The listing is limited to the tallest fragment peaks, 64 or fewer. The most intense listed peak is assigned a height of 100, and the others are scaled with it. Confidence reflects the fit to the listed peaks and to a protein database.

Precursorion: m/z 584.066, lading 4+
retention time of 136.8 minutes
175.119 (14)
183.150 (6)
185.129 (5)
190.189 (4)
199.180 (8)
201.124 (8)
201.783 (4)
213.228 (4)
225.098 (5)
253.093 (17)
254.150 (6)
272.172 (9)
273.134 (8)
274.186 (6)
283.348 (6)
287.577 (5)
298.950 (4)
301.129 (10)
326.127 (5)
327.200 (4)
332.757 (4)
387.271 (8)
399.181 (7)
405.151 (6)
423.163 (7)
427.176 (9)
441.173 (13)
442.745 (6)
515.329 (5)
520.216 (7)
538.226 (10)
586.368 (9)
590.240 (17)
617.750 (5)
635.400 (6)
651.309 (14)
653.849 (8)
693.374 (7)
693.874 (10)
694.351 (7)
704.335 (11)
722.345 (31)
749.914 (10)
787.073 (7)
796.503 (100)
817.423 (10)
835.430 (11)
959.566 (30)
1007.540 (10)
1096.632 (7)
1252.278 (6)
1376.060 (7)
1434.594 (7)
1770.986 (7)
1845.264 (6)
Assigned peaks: 175.119 y1; 274.186 y2; 387.271 y3; 515.329 y4; 586.368 y5; 796.503 y7; 959.566 y8; 1096.632 y9; 693.374 y12²⁺; 749.914 y13²⁺; 253.093 b2; 441.173 b4; 538.226 b5; 651.309 b6; 722.345 b7; 835.430 b8; 423.163 b4-H2O; 520.216 b5-H2O; 704.335 b7-H2O; 817.423 b8-H2O; 225.098 a2; 694.351 a7; 185.129 internal-LA; 273.134 internal-HY-CO; 301.129 internal-HY; 326.127 internal-GMH; 427.176 internal-TGMH; 693.874 y12²⁺ iso1
Hits:
1. DHTSPLALITGMHYPLAQLVR (secure)
Mods: none
Chemical formula: C105H169N29O29S
Cleavages seen: 15 of 20
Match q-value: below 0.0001
Source protein: Vitellogenin domain-containing protein (apobb.1, A0A8C4GX89)
Position in protein: 205-225
Observed mass: 2332.235 Da

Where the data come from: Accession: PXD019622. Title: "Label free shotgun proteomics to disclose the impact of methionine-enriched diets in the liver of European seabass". Sampled organism(s): Dicentrarchus labrax. The sample: material: liver; time: 85 days of feeding. The sample was digested using trypsin. MS instrument: Q Exactive.